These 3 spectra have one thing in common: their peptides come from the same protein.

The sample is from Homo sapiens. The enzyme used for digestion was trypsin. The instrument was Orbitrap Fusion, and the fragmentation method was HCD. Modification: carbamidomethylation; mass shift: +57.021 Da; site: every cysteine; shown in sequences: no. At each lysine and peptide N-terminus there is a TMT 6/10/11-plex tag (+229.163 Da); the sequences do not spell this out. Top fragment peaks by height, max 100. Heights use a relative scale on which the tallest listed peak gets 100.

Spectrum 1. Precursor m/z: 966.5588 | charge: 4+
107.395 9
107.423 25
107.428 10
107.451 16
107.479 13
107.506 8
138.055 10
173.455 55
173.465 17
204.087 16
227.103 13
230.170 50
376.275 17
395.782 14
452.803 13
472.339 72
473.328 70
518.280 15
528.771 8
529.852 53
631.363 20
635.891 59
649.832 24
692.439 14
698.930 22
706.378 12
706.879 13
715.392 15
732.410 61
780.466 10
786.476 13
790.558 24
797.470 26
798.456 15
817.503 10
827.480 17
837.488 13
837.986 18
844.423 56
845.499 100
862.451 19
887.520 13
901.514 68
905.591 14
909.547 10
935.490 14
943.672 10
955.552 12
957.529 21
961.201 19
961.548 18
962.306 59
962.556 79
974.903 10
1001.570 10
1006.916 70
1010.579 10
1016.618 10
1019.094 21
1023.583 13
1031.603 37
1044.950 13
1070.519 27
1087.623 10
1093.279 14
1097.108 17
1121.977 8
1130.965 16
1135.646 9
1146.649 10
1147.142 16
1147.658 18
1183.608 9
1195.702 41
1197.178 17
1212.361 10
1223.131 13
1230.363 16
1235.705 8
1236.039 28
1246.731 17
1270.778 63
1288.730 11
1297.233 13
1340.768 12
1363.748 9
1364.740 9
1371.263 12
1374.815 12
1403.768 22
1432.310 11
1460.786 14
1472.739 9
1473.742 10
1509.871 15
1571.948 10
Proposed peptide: SSNLTLPPKYNQPFFVTSLPDDKIPK
Chance of being right: 99%
Next best: none found
Annotation: y1 at 376.28 | y2 at 473.33 | y4 at 943.67 | y4^2 at 472.34 | y5^2 at 529.85 | y7 at 1270.78 | y7^2 at 635.89 | y8^2 at 692.44 | y10 at 1571.95 | y10^2 at 786.48 | y12^2 at 909.55 | y14^2 at 1031.60 | y20^2 at 1509.87 | y20^3 at 1006.92 | b3 at 518.28 | b4 at 631.36 | b5 at 732.41 | b6 at 845.50 | b9^2 at 698.93 | b10^2 at 780.47 | b11^2 at 837.49 | b12^2 at 901.51 | b14^2 at 1023.58 | b15^2 at 1097.11 | b16^2 at 1146.65 | b17^2 at 1197.18 | b19^2 at 1297.23 | b22^2 at 1460.79 | b23^3 at 1093.28 | b24^3 at 1130.97 | b5-17 at 715.39 | b6-18 at 827.48 | b19-17^2 at 1288.73 | a6 at 817.50 | precursor-17^4 at 962.31 | PDDKI internal at 798.46 | tag ion at 230.17 | b11^2 isotope at 837.99 | precursor-17^4 isotope at 962.56 | b16^2 isotope at 1147.14

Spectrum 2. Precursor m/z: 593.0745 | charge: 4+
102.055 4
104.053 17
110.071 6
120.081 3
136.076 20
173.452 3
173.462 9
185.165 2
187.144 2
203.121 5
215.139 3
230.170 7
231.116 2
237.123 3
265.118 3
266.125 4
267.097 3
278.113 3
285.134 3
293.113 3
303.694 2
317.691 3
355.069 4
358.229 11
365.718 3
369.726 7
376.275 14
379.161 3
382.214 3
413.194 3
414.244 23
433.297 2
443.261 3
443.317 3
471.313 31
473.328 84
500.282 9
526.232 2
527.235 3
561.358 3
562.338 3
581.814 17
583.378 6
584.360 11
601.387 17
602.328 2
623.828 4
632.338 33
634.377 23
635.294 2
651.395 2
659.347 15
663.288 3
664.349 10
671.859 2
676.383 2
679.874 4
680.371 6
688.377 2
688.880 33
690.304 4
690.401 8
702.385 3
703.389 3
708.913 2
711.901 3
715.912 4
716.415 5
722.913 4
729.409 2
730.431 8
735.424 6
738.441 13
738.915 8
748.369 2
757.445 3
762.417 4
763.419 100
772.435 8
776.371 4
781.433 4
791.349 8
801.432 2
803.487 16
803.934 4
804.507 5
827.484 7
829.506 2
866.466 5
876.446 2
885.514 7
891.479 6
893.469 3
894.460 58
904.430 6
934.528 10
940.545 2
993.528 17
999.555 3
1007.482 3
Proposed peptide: QLYEMVLTYNFHQPK
Chance of being right: 99%
Next best: none found
Annotation: y1 at 376.28 | y2 at 473.33 | y3 at 601.39 | y4 at 738.44 | y4^2 at 369.73 | y5 at 885.51 | y5^2 at 443.26 | y6 at 999.56 | y6^2 at 500.28 | y7^2 at 581.81 | y8^2 at 632.34 | y9^2 at 688.88 | y11^2 at 803.93 | b1 at 358.23 | b2 at 471.31 | b3 at 634.38 | b4 at 763.42 | b5 at 894.46 | b6 at 993.53 | y3-18 at 583.38 | y3-17 at 584.36 | y8-17^2 at 623.83 | y9-18^2 at 679.87 | y9-17^2 at 680.37 | y10-18^2 at 729.41 | b5-18 at 876.45 | a2 at 443.32 | a4 at 735.42 | a5 at 866.47 | LT-28 internal at 187.14 | MV-28 internal at 203.12 | LT internal at 215.14 | MV internal at 231.12 | TY-28 internal at 237.12 | TY internal at 265.12 | HQ internal at 266.13 | YN internal at 278.11 | FH internal at 285.13 | YE internal at 293.11 | TYN internal at 379.16 | FHQ internal at 413.19 | TYNF internal at 526.23 | NFHQ internal at 527.24 | imm. E at 102.06 | imm. M at 104.05 | imm. H at 110.07 | imm. F at 120.08 | imm. Y at 136.08 | tag ion at 230.17

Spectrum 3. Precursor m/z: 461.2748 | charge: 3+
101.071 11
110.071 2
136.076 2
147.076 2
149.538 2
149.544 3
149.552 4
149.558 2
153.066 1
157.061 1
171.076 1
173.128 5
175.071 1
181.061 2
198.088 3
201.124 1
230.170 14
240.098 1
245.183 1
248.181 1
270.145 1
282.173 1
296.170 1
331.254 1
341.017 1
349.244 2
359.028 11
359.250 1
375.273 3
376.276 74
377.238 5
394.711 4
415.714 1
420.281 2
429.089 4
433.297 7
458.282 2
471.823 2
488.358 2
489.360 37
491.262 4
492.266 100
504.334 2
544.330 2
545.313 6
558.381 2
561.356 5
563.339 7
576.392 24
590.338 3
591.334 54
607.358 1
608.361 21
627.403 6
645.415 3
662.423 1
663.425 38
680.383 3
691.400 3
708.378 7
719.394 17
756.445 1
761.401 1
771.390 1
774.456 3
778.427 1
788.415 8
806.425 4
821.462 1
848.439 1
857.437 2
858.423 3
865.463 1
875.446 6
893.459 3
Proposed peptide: FDVQSSLK
Chance of being right: 99%
Next best: none found
Annotation: y1 at 376.28 | y2 at 489.36 | y2^2 at 245.18 | y3 at 576.39 | y4 at 663.43 | b1 at 377.24 | b2 at 492.27 | b3 at 591.33 | b4 at 719.39 | b5 at 806.43 | b6 at 893.46 | y1-17 at 359.25 | y3-18 at 558.38 | y4-18 at 645.42 | y5-17 at 774.46 | b5-18 at 788.42 | b6-18 at 875.45 | a1 at 349.24 | a3 at 563.34 | a4 at 691.40 | a5 at 778.43 | a6 at 865.46 | SS-28 internal at 147.08 | SS-18 internal at 157.06 | SL-28 internal at 173.13 | SS internal at 175.07 | SL internal at 201.12 | imm. Q at 101.07 | tag ion at 230.17

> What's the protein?
Tripeptidyl-peptidase 2 (TPP2, P29144).

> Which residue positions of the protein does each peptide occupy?
FDVQSSLK (773-780), QLYEMVLTYNFHQPK (818-832), SSNLTLPPKYNQPFFVTSLPDDKIPK (936-961).

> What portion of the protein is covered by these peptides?
Out of 1249 residues, 49; that is 4%.